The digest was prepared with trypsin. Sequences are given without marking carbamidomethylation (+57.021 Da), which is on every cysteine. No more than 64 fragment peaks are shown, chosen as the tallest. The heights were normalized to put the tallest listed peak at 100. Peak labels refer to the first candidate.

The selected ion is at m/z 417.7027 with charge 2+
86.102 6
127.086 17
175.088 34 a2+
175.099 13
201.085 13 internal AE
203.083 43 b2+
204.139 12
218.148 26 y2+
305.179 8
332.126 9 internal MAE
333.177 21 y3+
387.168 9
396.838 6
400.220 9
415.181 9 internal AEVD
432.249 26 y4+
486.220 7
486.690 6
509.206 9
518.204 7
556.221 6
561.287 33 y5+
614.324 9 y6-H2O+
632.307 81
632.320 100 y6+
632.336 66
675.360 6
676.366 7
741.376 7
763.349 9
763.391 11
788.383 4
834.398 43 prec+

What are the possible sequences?
AMAEVDAK (99%)

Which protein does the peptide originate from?
RelA/SpoT family protein (HGK51_03790, A0ABD7CC42, Helicobacter pylori), residues 671 to 678 (shared; other genes: 15).

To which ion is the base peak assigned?
Peak m/z 632.320 -> y6+: the last 6 residues (AEVDAK), charge 1+.